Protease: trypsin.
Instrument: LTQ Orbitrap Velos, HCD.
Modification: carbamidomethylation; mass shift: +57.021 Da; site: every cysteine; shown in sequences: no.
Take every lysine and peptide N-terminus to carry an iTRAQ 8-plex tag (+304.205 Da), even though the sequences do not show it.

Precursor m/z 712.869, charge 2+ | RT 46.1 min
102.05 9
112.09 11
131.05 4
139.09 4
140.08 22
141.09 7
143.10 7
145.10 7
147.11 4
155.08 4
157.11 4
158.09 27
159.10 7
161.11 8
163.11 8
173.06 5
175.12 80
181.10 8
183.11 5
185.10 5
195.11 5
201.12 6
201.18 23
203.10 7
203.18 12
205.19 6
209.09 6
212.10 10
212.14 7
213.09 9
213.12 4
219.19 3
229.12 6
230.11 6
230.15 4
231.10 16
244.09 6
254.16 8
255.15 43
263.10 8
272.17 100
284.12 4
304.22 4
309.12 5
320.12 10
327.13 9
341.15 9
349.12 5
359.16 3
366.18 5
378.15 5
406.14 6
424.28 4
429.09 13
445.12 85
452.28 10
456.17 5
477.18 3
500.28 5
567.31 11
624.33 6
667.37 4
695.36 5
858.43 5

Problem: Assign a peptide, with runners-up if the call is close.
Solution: FDGATEVEPR - 99%

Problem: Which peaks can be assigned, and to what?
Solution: 102.05 [immonium E], 112.09 [immonium R-NH3], 157.11 [y1-H2O], 158.09 [y1-NH3], 175.12 [y1], 212.10 [internal GAT-H2O], 230.11 [internal GAT], 244.09 [internal DGA], 254.16 [y2-H2O], 255.15 [y2-NH3], 272.17 [y2], 359.16 [internal GATE], 424.28 [a1], 452.28 [b1], 500.28 [y4], 567.31 [b2], 624.33 [b3], 667.37 [a4], 695.36 [b4], 858.43 [y8]

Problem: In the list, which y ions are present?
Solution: y1, y2, y4 and y8.

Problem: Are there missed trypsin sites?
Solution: Zero.

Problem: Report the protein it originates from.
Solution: Protein Wnt-4 (Wnt4, Q9QXQ5, Rattus norvegicus), residues 238 to 247.